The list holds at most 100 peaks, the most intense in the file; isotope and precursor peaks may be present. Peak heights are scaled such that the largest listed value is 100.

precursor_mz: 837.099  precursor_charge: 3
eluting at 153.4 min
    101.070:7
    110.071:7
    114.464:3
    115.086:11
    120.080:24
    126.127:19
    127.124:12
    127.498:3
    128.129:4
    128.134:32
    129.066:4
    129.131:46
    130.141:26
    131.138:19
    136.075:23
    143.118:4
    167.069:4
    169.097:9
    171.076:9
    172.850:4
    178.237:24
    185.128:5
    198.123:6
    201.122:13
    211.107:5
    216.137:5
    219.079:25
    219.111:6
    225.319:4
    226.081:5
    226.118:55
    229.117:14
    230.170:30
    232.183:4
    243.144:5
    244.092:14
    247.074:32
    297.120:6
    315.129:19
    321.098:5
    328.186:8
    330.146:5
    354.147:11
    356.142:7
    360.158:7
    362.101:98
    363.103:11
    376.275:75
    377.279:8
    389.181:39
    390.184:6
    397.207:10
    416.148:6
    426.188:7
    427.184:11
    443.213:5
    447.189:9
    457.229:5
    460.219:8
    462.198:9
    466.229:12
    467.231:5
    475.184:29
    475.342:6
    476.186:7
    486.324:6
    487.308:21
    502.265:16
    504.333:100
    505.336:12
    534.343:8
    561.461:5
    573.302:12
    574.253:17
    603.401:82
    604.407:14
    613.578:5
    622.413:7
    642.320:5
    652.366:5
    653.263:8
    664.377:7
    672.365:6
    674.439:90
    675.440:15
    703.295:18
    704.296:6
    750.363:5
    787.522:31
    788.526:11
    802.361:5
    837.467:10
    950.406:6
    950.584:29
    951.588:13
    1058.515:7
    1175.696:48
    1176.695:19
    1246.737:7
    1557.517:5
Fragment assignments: {"101.070": "Q immonium", "120.080": "F immonium", "126.127": "tag reporter", "127.124": "tag reporter", "128.129": "tag reporter", "128.134": "tag reporter", "129.131": "tag reporter", "130.141": "tag reporter", "131.138": "tag reporter", "136.075": "Y immonium", "169.097": "int(AP)", "185.128": "int(LA)", "198.123": "int(PQ-CO)", "201.122": "int(DL-CO)", "219.079": "a2", "219.111": "int(AF)", "226.081": "int(NE-H2O)", "226.118": "int(PQ)", "229.117": "int(DL)", "230.170": "cleaved tag", "244.092": "int(NE)", "247.074": "b2", "297.120": "int(NEA-H2O)", "315.129": "int(NEA)", "328.186": "int(DLV)", "360.158": "int(MDL)", "362.101": "b3", "363.103": "b3 isotope", "376.275": "y1", "377.279": "y1 isotope", "389.181": "int(PQY)", "390.184": "int(PQY) isotope", "447.189": "a4", "457.229": "int(DLVE)", "460.219": "int(APQY)", "462.198": "int(NEAF)", "475.184": "b4", "476.186": "b4 isotope", "486.324": "y2-H2O", "487.308": "y2-NH3", "502.265": "int(PQYL)", "504.333": "y2", "505.336": "y2 isotope", "573.302": "int(PQYLA)", "574.253": "b5", "603.401": "y3", "604.407": "y3 isotope", "674.439": "y4", "675.440": "y4 isotope", "703.295": "b6", "704.296": "b6 isotope", "787.522": "y5", "788.526": "y5 isotope", "802.361": "b7", "950.584": "y6", "951.588": "y6 isotope", "1175.696": "y8", "1176.695": "y8 isotope", "1246.737": "y9"}
Plausible peptides:
  DMDLVEVNEAFAPQYLAVQK(tmt) | 99%
Modified residues: a TMT 6/10/11-plex tag on K20
Calculated monoisotopic mass: 2508.2773 Da
Intensity explained: 83%
Cleavages seen: 14 of 19
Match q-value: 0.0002
Protein's organism: Felis catus

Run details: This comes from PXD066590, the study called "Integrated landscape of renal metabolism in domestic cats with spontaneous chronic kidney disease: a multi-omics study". Material from Felis catus was analysed. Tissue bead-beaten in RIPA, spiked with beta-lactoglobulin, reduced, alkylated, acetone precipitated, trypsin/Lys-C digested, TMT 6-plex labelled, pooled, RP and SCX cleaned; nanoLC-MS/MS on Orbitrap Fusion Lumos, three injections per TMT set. Sample conditions: material: kidney cortex. Proteins were cut into peptides with trypsin. These spectra were measured on Orbitrap Fusion Lumos.